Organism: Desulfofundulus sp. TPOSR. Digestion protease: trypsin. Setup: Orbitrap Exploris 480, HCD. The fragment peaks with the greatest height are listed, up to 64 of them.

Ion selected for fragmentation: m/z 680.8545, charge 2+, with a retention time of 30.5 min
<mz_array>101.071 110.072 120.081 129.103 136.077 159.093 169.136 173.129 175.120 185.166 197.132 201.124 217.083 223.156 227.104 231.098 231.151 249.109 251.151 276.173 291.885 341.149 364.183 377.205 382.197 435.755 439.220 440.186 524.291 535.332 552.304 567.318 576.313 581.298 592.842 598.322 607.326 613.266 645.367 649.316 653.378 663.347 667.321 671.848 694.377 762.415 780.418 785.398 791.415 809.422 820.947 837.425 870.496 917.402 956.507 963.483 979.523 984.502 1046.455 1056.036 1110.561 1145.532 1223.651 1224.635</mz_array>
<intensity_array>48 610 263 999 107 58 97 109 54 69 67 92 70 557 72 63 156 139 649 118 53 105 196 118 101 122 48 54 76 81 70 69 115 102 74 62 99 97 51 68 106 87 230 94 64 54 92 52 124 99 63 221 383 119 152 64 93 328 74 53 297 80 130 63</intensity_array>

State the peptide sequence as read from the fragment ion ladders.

Since the precursor at m/z 680.8545 has charge 2+, its neutral mass is 1359.694 Da.

The y ions, taken from the C-terminus, build up from water plus a proton (19.018):
y2 249.109: +230.091 = maybe E + T, or M + V; order not shown
y3 377.205: +128.096 = K
y5 581.298: +204.093 = maybe F + G; order not shown
y6 694.377: +113.079 = L/I
y7 809.422: +115.045 = D
y9 979.523: +170.101 = maybe A + V, or G + L/I; order not shown
y10 1110.561: +131.038 = M
y11 1223.651: +113.090 = L/I
Taking the last y ion from MH+ leaves 137.05 = H

b ions: N-terminus first, starting mass one proton (1.007):
b2 251.151: +250.144 = maybe H + L/I; order not shown
b3 382.197: +131.046 = M
b4 439.220: +57.023 = G
b5 552.304: +113.084 = L/I
b6 667.321: +115.017 = D
b7 780.418: +113.097 = L/I
b8 837.425: +57.007 = G
b9 984.502: +147.077 = F
From the final b ion to the whole peptide (MH+ minus water): 358.19 = a stretch that the mass alone does not identify

That gives HLMGLDLGFK[gap 230.091]; these steps do not settle the rest. Each L may be isoleucine.

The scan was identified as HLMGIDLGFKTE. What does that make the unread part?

The gap of 230.091 is TE, calculated 230.090.
Whole peptide: calculated 1359.686 Da, measured 1359.694.

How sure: high, 99%
Annotation:
- y(2), 249.109
- y(3), 377.205
- y(5), 581.298
- y(6), 694.377
- y(7), 809.422
- y(9), 979.523
- y(10), 1110.561
- y(11), 1223.651
- b(2), 251.151
- b(3), 382.197
- b(4), 439.220
- b(5), 552.304
- b(6), 667.321
- b(7), 780.418
- b(8), 837.425
- b(9), 984.502
- b(11)²⁺, 607.326
- y(2)-H2O, 231.098
- y(7)-H2O, 791.415
- b(3)-H2O, 364.183
- b(6)-H2O, 649.316
- b(7)-H2O, 762.415
- b(11)-H2O²⁺, 598.322
- a(2), 223.156
- a(9), 956.507
- precursor-H2O²⁺, 671.848
- FK internal, 276.173
- imm H, 110.072
- imm F, 120.081